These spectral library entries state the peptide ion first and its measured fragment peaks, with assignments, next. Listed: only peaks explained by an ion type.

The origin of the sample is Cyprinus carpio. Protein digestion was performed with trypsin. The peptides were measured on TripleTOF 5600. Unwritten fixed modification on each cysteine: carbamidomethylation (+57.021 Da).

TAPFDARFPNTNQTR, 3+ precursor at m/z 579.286
145.097	17 a2
173.092	14 b2
175.117	17 y1
360.156	14 internal PFD
490.236	10 internal FDAR
602.814	68 y10^2
660.327	48 y11^2
782.389	100 y13^2
830.395	24 y7
977.473	10 y8
1466.704	39 y12
Assignment confidence: firm

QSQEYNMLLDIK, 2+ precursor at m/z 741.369
129.103	29 y1-H2O
130.089	29 y1-NH3
147.112	15 y1
216.095	21 b2
327.134	36 b3-NH3
407.156	21 internal EYN
455.190	29 b4-H2O
488.307	15 y4
584.363	15 y5-NH3
732.362	100 precursor-H2O^2
732.439	43 y6
846.473	64 y7
1138.591	21 y9
1204.516	28 b10-H2O
1249.627	14 y10-NH3
1266.625	14 y10
Assignment confidence: firm

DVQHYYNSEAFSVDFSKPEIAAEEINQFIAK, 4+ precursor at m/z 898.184
110.069	25 imm. H
120.082	80 imm. F
129.104	37 y1-H2O
147.113	18 y1
235.106	18 internal FS
243.107	31 internal NQ
390.179	24 internal NQF
411.225	24 internal PEIA
449.205	25 internal FSVD
478.303	31 y4
480.219	34 b4
606.350	30 y5
643.287	70 b5
703.369	30 y6-NH3
720.398	68 y6
806.336	69 b6
833.493	62 y7
885.463	18 y16-H2O^2
920.385	58 b7
962.522	68 y8
989.426	25 b8-H2O
1091.579	43 y9
1118.592	25 y20^2
1136.457	100 b9
1162.599	43 y10
1207.500	94 b10
1233.648	43 y11
1354.543	31 b11
1492.708	12 b26^2
1554.791	12 y14-H2O
1572.829	50 y14
Assignment confidence: firm

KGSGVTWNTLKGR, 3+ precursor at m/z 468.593
159.090	43 imm. W
175.119	14 y1
232.141	27 y2
242.188	14 internal LK
360.237	38 y3
401.254	14 a5
429.247	14 b5
462.922	28 precursor-NH3^3
473.319	38 y4
530.300	38 b6
574.372	100 y5
609.828	14 y11^2
638.350	47 y12^2
671.389	28 y6-NH3
688.408	95 y6
716.378	18 b7
874.476	37 y7
913.467	9 b9-H2O
Assignment confidence: good